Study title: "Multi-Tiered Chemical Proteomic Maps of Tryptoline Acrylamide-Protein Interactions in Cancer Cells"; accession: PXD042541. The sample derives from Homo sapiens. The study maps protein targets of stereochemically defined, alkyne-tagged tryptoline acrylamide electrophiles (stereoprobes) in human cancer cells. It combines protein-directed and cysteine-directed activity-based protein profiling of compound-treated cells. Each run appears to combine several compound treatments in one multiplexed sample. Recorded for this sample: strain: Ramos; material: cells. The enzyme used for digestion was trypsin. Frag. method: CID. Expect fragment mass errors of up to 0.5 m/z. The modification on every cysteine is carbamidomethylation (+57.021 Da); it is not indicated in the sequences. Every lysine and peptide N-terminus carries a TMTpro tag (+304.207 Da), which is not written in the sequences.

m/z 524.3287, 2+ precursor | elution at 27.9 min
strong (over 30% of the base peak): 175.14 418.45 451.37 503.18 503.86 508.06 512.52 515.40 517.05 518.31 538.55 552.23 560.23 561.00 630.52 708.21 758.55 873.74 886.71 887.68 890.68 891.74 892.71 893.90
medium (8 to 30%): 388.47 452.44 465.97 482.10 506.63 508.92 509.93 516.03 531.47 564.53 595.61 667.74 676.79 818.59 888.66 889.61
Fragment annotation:
873.74 b6
630.52 y6
515.40 precursor-H2O²⁺
418.45 b1
175.14 y1
531.47 b2
Best match: LLASSPR (confidence 45%); or another sequence or form (confidence 55%)
Measured neutral mass: 1046.643 Da